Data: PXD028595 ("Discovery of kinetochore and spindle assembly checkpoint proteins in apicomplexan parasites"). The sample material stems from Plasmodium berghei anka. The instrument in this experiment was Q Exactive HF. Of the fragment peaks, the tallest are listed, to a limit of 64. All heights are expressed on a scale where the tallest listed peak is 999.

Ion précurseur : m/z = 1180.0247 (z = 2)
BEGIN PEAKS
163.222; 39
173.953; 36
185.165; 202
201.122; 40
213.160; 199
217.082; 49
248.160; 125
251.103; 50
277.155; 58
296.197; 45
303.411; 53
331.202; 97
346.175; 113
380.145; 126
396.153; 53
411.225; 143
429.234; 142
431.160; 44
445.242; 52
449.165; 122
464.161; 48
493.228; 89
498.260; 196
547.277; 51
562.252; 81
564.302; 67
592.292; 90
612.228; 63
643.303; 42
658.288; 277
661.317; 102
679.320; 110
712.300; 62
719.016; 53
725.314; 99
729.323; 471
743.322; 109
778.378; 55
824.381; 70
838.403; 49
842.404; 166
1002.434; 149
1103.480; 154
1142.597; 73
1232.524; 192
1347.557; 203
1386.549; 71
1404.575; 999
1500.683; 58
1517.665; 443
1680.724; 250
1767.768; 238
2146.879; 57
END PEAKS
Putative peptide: LVTDYSYLGDETC[+57.0215]IAC[+57.0215]SYTK, probability 0.99
PTMs: carbamidomethylation on C13 and carbamidomethylation on C16; Chemical formula: C102H155N23O37S2; Explained intensity: 79%; Precursor neutral mass: 2358.035 Da
Peak identities:
- y12, 1404.575
- y6, 729.323
- b13, 1517.665
- y5, 658.288
- y14, 1680.724
- y15, 1767.768
- y11, 1347.557
- a2, 185.165
- b2, 213.160
- y4, 498.260
- y10, 1232.524
- b7, 842.404
- y9, 1103.480
- y8, 1002.434
- y3, 411.225
- b4, 429.234
- internal TDY, 380.145
- y2, 248.160
- b6, 679.320
- b6-H2O, 661.317
- b5, 592.292
- y12-H2O, 1386.549
- b7-H2O, 824.381
- a5, 564.302
- y6-NH3, 712.300
- internal YL, 277.155
- y18, 2146.879
- internal YS, 251.103
- internal TD, 217.082
- b3-H2O, 296.197
- internal VT, 201.122